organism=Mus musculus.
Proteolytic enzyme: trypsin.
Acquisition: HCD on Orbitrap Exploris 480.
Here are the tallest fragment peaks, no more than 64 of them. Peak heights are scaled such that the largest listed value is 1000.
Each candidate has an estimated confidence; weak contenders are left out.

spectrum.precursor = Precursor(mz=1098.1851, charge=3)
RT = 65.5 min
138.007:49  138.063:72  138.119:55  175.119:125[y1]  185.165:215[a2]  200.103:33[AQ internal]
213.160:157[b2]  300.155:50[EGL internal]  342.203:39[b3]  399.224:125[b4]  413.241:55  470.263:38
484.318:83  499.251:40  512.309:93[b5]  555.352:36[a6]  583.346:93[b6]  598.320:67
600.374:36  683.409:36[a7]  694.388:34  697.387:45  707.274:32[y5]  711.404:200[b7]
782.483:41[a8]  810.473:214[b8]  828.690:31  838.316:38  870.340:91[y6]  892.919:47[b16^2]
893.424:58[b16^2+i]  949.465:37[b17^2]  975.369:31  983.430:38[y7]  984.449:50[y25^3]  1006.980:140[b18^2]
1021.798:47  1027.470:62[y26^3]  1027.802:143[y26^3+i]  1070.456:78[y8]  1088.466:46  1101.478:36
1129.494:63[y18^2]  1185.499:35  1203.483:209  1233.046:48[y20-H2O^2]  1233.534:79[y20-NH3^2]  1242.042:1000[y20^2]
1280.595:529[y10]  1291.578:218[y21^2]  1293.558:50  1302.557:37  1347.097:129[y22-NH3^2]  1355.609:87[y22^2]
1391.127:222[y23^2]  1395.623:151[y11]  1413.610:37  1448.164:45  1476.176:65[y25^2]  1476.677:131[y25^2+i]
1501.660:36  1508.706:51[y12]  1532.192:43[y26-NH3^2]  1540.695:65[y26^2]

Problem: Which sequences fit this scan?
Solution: LVEGLAQVPQGHC(cam)EEHLDPLSIYC(cam)EQDR [99%]